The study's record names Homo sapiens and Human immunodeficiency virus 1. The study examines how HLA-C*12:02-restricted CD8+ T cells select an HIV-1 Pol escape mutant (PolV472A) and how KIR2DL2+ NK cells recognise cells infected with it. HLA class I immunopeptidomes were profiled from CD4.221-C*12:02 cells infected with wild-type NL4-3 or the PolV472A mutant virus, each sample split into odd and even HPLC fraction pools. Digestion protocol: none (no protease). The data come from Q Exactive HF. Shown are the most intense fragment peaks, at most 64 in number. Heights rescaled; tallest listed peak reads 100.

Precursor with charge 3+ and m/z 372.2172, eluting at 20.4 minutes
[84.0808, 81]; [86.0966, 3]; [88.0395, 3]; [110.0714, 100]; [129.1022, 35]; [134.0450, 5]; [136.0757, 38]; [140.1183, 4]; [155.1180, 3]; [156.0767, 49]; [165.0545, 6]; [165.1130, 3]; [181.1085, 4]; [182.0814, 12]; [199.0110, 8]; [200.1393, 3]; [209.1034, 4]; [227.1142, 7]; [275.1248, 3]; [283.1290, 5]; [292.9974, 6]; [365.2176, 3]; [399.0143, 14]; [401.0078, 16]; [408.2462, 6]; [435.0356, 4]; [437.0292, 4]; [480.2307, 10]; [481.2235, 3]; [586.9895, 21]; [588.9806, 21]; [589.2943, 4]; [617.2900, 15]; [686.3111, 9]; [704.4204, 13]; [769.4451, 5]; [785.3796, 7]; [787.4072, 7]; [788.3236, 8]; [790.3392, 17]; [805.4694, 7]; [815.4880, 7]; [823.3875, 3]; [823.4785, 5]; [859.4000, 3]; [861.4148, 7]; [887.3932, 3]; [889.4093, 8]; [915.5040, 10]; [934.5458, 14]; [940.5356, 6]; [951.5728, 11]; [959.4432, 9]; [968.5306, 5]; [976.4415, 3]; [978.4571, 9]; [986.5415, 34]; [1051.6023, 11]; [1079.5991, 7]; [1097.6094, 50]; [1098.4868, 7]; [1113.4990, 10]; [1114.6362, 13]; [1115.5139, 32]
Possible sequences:
1. KAKYRGKTY 0.99
Modifications: none | Monoisotopic mass: 1113.6295 Da | Precursor error: +0.3 ppm | Explained intensity: 28% | From protein: Scm-like with four MBT domains protein 2 (SFMBT2, Q5VUG0) | Location: 601-609 | Protein's organism: Homo sapiens | Precursor neutral mass: 1113.630 Da
Fragment ions: immonium K-NH3 at 84.08, immonium Y at 136.08, y8+ at 986.54, b6+ at 704.42, prec+ at 1114.64, y1+ at 182.08, y7+ at 915.50, b7-NH3+ at 815.49, y6+ at 787.41, b7-NH3++ at 408.25, y8-H2O+ at 968.53, y2+ at 283.13, b2+ at 200.14